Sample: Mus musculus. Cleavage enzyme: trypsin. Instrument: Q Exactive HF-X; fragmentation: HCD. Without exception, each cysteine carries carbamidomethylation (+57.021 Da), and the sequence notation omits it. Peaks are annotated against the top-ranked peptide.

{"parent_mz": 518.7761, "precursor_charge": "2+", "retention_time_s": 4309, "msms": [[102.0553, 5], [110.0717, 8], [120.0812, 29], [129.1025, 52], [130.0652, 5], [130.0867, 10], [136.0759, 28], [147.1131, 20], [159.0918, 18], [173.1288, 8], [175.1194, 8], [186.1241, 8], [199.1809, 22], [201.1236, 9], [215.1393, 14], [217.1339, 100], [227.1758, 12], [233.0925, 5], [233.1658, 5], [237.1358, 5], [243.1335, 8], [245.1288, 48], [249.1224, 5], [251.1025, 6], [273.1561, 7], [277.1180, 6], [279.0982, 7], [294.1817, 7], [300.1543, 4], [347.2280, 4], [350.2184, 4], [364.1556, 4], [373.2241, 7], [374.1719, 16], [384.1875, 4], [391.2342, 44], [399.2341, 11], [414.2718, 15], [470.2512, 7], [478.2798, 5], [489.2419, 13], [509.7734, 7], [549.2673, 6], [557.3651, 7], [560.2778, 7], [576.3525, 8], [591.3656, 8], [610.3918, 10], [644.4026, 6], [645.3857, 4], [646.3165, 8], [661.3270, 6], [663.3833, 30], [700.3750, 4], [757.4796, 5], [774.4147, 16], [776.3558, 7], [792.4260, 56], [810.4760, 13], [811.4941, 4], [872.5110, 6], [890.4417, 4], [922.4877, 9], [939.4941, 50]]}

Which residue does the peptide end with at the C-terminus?
Lysine [K].

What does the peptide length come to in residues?
9 amino acid residues.

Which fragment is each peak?
147.1131	y1 +K
294.1817	y2 +F
391.2342	y3 +P
576.3525	y5 +GK
663.3833	y6 +S
792.4260	y7 +E
939.4941	y8 +F
470.2512	y8^2
245.1288	b2 +PF
374.1719	b3 +E
646.3165	b6 +SGK
890.4417	b8 +PF
129.1025	y1-H2O
130.0867	y1-NH3
373.2241	y3-H2O
774.4147	y7-H2O
217.1339	a2
509.7734	precursor-H2O^2
186.1241	GK internal
249.1224	FE-CO internal
273.1561	SGK internal
277.1180	FE internal
102.0553	immonium E
120.0812	immonium F

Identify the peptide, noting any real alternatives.
PFESGKPFK, 0.99

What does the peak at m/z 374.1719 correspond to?
m/z 374.1719: b3, the first 3 residues (PFE), charge 1+.